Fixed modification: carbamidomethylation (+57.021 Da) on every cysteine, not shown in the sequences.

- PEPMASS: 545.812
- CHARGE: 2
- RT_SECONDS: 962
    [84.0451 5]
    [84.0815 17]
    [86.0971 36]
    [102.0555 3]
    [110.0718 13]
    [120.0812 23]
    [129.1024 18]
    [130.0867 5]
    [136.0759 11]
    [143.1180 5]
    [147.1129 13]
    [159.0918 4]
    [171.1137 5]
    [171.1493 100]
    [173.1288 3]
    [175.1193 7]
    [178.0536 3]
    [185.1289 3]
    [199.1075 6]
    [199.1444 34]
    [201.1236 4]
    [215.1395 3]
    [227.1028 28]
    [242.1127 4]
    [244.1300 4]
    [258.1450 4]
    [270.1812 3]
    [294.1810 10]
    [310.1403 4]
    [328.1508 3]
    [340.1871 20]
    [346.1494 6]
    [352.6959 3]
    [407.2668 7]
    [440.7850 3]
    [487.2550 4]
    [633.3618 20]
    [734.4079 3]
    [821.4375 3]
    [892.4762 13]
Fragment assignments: 171.1493 a(2)+; 86.0971 immonium L/I; 199.1444 b(2)+; 227.1028 internal PE; 120.0812 immonium F; 633.3618 y(5)+; 340.1871 internal PEL; 129.1024 y(1)-H2O+; 84.0815 immonium K-NH3; 892.4762 y(8)+; 147.1129 y(1)+; 294.1810 y(2)+; 407.2668 y(3)+; 199.1075 internal TP; 130.0867 y(1)-NH3+; 84.0451 immonium E-H2O; 143.1180 internal VA-CO; 171.1137 internal VA; 258.1450 internal VAS; 310.1403 internal TPE-H2O; 487.2550 internal PELF; 270.1812 b(3)+; 821.4375 y(7)+; 328.1508 internal TPE; 102.0555 immonium E; 734.4079 y(6)+
Potential peptides:
* VVASTPELFK [0.99]
Formula: C51H83N11O15 | Monoisotopic mass: 1089.6070 Da | Share of listed intensity explained: 85% | Bonds covered: 7 of 9 | Precursor neutral mass: 1089.609 Da | Termini: one end was not made by the enzyme | Order taken from the database: P6-E7

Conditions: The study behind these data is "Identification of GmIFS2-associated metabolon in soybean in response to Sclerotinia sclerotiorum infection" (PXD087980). Sample: Glycine max. Peptides were generated by digestion with trypsin. The mass spectrometer was Q Exactive.